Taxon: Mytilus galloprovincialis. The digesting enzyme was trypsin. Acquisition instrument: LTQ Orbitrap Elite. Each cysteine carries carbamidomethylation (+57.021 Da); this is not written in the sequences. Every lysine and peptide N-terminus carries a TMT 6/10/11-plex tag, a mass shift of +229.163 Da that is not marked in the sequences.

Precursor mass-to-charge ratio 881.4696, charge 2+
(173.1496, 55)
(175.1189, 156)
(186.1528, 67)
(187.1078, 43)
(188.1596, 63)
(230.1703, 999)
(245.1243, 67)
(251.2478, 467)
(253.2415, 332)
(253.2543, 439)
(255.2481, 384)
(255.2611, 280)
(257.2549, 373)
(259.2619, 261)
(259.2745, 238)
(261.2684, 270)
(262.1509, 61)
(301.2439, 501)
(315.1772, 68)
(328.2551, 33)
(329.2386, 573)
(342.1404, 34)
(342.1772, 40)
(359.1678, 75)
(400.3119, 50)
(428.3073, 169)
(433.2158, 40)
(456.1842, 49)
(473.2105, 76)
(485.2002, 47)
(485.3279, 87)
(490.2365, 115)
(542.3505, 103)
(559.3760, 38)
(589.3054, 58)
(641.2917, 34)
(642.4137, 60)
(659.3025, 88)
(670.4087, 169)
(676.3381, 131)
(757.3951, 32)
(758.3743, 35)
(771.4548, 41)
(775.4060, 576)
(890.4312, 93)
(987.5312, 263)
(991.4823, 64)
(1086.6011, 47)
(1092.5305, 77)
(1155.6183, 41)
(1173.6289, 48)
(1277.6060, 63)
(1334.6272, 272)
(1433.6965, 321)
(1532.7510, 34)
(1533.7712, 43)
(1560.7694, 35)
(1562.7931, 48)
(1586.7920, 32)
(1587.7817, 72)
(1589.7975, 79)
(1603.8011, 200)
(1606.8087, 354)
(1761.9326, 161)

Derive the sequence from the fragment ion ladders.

The precursor ion (m/z 881.4696, charge 2+) has a neutral mass of 1760.925 Da.

The y-ion series, read from the C-terminus, with a start of 19.018 (water plus a proton):
y1 175.1189: +156.1011 = R
y2 262.1509: +87.0320 = S
y4 433.2158: +171.0649 = a gap, perhaps G + N
y5 490.2365: +57.0207 = G
y6 589.3054: +99.0689 = V
y7 676.3381: +87.0327 = S
y8 775.4060: +99.0679 = V
y9 890.4312: +115.0252 = D
y10 991.4823: +101.0511 = T
y11 1092.5305: +101.0482 = T
y13 1277.6060: +185.0755 = a gap, perhaps A + N, or G + Q
y14 1334.6272: +57.0212 = G
y15 1433.6965: +99.0693 = V
MH+ - last y ion: 328.24 = V with the terminal +229.16

b series, read from the N-terminus, starting from a proton (1.007):
b1 329.2386: +328.2313 = V with the terminal +229.16
b2 428.3073: +99.0687 = V
b3 485.3279: +57.0206 = G
b4 542.3505: +57.0226 = G
b5 670.4087: +128.0582 = Q
b6 771.4548: +101.0461 = T
b8 987.5312: +216.0764 = a gap, perhaps D + T, or E + S
b9 1086.6011: +99.0699 = V
b10 1173.6289: +87.0278 = S

From these steps alone: VVGGQTTDVSVG[gap 171.0649]SR.

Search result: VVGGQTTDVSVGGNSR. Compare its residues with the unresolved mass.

171.0649 Da is GN, whose residues add up to 171.064.
The peptide's calculated mass is 1760.922 Da.

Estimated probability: 0.99
Annotation: y(1) (175.1189) | int. VS (187.1078) | cleaved tag (230.1703) | y(2)-17 (245.1243) | y(2) (262.1509) | a(1) (301.2439) | b(1) (329.2386) | int. VGGQ (342.1772) | y(3)-17 (359.1678) | a(2) (400.3119) | b(2) (428.3073) | y(4) (433.2158) | y(5)-17 (473.2105) | b(3) (485.3279) | y(5) (490.2365) | b(4) (542.3505) | y(6) (589.3054) | a(5) (642.4137) | b(5) (670.4087) | y(7) (676.3381) | y(8)-18 (757.3951) | y(8)-17 (758.3743) | b(6) (771.4548) | y(8) (775.4060) | y(9) (890.4312) | b(8) (987.5312) | y(10) (991.4823) | b(9) (1086.6011) | y(11) (1092.5305) | b(10)-18 (1155.6183) | b(10) (1173.6289) | y(13) (1277.6060) | y(14) (1334.6272) | y(15) (1433.6965) | p (1761.9326)